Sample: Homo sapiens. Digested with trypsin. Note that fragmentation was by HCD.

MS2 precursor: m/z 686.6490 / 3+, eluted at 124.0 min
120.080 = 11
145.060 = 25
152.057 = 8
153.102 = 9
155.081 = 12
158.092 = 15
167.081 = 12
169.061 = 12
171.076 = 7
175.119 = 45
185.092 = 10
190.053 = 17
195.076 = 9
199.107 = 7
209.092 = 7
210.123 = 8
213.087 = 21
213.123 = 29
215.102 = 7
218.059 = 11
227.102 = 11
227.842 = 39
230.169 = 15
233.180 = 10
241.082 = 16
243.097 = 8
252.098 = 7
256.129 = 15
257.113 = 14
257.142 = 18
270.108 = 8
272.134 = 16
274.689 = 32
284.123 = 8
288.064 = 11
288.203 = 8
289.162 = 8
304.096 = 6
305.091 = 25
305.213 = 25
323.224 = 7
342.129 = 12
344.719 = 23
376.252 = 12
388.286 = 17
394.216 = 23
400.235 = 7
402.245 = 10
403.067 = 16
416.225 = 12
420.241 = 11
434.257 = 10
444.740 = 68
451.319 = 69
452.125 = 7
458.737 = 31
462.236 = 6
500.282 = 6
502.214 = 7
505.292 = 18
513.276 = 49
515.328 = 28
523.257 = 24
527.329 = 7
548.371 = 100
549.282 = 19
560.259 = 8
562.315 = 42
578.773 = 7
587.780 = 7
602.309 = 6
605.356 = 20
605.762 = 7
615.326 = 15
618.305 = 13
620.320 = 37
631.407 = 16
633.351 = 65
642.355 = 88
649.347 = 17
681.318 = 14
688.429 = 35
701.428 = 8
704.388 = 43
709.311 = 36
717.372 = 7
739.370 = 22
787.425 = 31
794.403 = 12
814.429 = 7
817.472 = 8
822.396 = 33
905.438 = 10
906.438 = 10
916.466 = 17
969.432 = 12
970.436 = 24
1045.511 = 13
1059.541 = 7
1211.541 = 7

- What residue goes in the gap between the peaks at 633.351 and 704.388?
  That is a gap of 71.037, so it matches alanine (A) (residue mass 71.037).

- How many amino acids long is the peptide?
  It has 13 residues.

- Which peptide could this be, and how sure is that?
  1. (+304.21)-AEGAAT(+79.97)EEEGT(+79.97)PK(+304.21) (prob. 99%)

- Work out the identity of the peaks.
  [(548.37, "y2"), (451.32, "y1"), (633.35, "b4"), (704.39, "b5"), (562.32, "b3"), (688.43, "y4-H3PO4"), (274.69, "y2++"), (787.43, "b6-H3PO4"), (305.21, "tag ion"), (344.72, "y4-H3PO4++"), (605.36, "a4"), (505.29, "b2"), (916.47, "b7-H3PO4"), (631.41, "y3-H3PO4"), (1045.51, "b8-H3PO4"), (376.25, "b1"), (817.47, "y5-H3PO4")]

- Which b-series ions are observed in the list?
  b1, b2, b3, b4 and b5.

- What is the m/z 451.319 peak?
  The signal at m/z 451.319 is annotated y1: the last residue (K), charge 1+.

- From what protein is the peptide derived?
  Brain acid soluble protein 1 (BASP1, P80723), residues 26 to 38.

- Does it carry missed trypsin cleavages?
  No.